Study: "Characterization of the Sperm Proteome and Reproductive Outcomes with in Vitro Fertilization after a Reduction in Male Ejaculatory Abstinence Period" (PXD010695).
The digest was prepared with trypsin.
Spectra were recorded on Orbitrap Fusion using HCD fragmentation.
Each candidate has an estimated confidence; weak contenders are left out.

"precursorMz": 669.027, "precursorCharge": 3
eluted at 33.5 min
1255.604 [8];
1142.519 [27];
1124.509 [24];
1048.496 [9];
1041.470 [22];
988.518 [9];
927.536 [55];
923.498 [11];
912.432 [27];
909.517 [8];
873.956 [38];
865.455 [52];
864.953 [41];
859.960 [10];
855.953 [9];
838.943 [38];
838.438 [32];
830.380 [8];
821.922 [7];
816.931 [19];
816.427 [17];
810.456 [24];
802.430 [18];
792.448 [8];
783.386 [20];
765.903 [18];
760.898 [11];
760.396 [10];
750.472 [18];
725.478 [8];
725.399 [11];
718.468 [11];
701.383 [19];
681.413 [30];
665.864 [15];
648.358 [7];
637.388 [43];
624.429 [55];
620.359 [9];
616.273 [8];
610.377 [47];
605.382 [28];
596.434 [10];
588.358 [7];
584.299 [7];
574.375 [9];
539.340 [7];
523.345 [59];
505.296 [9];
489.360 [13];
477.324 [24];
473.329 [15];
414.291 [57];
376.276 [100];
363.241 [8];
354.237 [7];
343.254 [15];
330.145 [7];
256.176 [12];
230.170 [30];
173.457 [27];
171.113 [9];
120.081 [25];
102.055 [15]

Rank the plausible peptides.
(+229.16)-FQYDEETLLNFK(+229.16)
Confidence: 0.99

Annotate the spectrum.
y1: 376.276
y2: 523.345
y3: 637.388
y4: 750.472
b2: 505.296
b4: 783.386
b5: 912.432
b6: 1041.470
b7: 1142.519
b8: 1255.604
y3-NH3: 620.359
b7-H2O: 1124.509
imm. E: 102.055
imm. F: 120.081
cleaved tag: 230.170